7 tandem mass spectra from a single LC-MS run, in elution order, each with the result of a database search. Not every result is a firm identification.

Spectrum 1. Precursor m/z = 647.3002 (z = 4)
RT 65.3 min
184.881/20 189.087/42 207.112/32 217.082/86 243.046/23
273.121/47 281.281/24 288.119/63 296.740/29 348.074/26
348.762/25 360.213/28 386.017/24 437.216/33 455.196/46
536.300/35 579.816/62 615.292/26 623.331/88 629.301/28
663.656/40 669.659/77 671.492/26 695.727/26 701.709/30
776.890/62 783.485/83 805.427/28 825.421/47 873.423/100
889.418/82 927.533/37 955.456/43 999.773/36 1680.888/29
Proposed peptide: SEAYEPPMEGSYSSGSGSPARPSKK - 90%
Mass error: +0.5 ppm | Matched intensity: 47% | Species: Chlorobaculum tepidum | Residues whose order the peaks leave open: S1-E2, Y4-E5, P7-E9, G10-Y12, G15-S16, G17-S18, P19-K25
Fragment matches: 189.087 a2; 217.082 b2; 288.119 b3; 455.196 internal EPPM; 536.300 y11++; 579.816 y12++; 623.331 y13++; 669.659 y20+++; 776.890 y16++; 783.485 y7; 927.533 y9; 955.456 y19++

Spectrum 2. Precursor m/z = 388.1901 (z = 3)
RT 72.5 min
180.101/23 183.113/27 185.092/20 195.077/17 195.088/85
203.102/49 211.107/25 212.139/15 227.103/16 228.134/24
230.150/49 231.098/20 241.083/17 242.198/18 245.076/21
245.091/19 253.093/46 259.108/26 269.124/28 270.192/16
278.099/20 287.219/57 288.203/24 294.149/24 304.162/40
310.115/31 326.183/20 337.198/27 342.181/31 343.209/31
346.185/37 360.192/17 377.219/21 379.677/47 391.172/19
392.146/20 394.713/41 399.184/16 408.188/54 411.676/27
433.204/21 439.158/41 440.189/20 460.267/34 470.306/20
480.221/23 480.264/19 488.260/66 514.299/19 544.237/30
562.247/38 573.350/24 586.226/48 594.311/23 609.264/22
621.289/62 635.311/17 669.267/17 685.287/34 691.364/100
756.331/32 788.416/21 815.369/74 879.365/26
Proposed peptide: IGIGHDEFM[Oxidation]K - 90%
Mass error: -0.3 ppm | Matched intensity: 24% | Species: Chlorobaculum tepidum | Residues whose order the peaks leave open: I1-I3, D6-F8, M9-K10
Fragment matches: 230.150 y2-CH4SO; 294.149 y2; 377.219 y3-CH4SO; 379.677 y6-CH4SO++; 408.188 y7-CH4SO++; 411.676 y6++; 440.189 y7++; 460.267 b5-H2O; 621.289 y5-CH4SO; 685.287 y5; 815.369 y7-CH4SO; 879.365 y7
Probably co-isolated: LNFPPNHPAR, charge 3, m/z 388.21; its peaks: 228.134 b2; 343.209 y3; 594.311 y5; 691.364 y6; 788.416 y7

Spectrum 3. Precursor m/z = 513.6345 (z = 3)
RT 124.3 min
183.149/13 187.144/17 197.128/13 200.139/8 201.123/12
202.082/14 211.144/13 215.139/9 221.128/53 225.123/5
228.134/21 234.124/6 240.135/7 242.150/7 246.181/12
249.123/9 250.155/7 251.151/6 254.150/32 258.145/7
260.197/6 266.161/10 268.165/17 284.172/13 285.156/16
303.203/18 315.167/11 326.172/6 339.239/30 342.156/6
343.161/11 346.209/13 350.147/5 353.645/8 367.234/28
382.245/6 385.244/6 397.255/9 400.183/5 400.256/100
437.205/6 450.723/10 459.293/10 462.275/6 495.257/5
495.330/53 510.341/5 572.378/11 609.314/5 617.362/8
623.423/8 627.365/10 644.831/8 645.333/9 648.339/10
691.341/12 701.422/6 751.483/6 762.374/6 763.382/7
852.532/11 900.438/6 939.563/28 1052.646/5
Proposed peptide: ATLSNLSTQLLIHK - 90%
Mass error: -0.7 ppm | Matched intensity: 14% | Species: Chlorobaculum tepidum | Residues whose order the peaks leave open: A1-L3, S4-N5, H13-K14
Fragment matches: 266.161 y2-H2O; 268.165 b3-H2O; 284.172 y2; 397.255 y3; 510.341 y4; 623.423 y5; 627.365 y11++; 751.483 y6; 852.532 y7; 939.563 y8; 1052.646 y9

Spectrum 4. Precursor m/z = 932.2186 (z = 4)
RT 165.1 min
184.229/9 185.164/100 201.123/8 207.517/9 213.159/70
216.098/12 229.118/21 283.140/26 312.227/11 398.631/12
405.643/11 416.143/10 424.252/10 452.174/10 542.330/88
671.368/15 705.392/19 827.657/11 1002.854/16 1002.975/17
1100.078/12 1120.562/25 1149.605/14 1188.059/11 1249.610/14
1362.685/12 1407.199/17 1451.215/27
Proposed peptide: VIVEGDNVSDSQADVLAHDIASKIESEAQYPGQIK - 60% / something else - 40%
Fragment matches: 185.164 a2; 201.123 internal VE-CO; 213.159 b2; 216.098 internal SQ; 229.118 internal VE; 283.140 internal PGQ; 312.227 b3; 416.143 internal EGDN; 542.330 y5; 705.392 y6; 1120.562 y10; 1249.610 y11; 1362.685 y12; 1407.199 y26++

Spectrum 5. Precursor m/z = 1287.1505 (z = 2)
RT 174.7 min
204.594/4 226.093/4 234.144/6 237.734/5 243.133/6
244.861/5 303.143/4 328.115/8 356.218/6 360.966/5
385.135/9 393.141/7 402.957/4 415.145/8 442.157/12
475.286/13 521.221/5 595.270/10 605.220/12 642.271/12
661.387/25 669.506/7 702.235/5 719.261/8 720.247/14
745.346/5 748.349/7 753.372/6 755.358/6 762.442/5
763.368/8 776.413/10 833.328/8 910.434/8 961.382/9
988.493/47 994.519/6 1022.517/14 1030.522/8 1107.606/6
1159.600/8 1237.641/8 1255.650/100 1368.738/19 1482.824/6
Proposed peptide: QSEGGYDLELLLPGLPDDSVQLSK - 90%
Mass error: -1.7 ppm | Matched intensity: 73% | Species: Chlorobaculum tepidum | Residues whose order the peaks leave open: Q1-L11, P13-L15, P16-D17, S19-V20, Q21-L22, S23-K24
Fragment matches: 234.144 y2; 243.133 internal LE; 328.115 b3-NH3; 356.218 internal LEL; 385.135 b4-NH3; 393.141 internal GGYD; 415.145 internal PDDS; 442.157 b5-NH3; 475.286 y4; 521.221 internal YDLE; 595.270 internal PGLPDD; 605.220 b6-NH3; 642.271 internal PDDSVQ; 661.387 y6; 719.261 b7-H2O; 720.247 b7-NH3; 776.413 y7; 833.328 b8-NH3; 961.382 b9-H2O; 988.493 y9; 1237.641 y12-H2O; 1255.650 y12; 1368.738 y13

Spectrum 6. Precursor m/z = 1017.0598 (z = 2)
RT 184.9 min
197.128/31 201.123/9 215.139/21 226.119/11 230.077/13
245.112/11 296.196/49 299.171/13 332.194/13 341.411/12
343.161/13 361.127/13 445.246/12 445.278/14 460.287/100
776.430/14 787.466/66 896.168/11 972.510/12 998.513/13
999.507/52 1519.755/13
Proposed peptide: ITVLGAGSWGTTLAM[Oxidation]LLANK - 60% / something else - 40%
Fragment matches: 197.128 b2-H2O; 215.139 b2; 296.196 b3-H2O; 299.171 internal LAN; 332.194 y3; 445.246 internal LAM[Oxidation]L; 445.278 y4; 776.430 y7

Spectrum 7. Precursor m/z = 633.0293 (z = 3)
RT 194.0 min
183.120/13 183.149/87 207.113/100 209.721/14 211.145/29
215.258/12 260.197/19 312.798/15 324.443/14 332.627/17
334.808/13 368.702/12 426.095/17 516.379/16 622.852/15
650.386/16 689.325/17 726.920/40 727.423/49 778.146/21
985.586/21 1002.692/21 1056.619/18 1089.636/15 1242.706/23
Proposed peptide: SFPLPIWAAHAVSFLLK - 90%
Mass error: -0.1 ppm | Matched intensity: 43% | Species: Chlorobaculum tepidum | Residues whose order the peaks leave open: S1-L4, P5-I6, A9-L15, L16-K17
Fragment matches: 207.113 a2; 260.197 y2; 726.920 y13++; 727.423 y13++ 13C; 985.586 y9; 1056.619 y10; 1242.706 y11

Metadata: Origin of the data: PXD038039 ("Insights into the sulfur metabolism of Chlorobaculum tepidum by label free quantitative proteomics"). Sample: Chlorobaculum tepidum TLS. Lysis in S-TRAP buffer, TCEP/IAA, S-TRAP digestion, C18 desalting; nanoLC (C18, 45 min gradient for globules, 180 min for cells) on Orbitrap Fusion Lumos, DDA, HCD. Recorded for this sample: material: whole cell lysate; time: 20 hours post incubation. Enzyme: trypsin. Fragmentation type: HCD.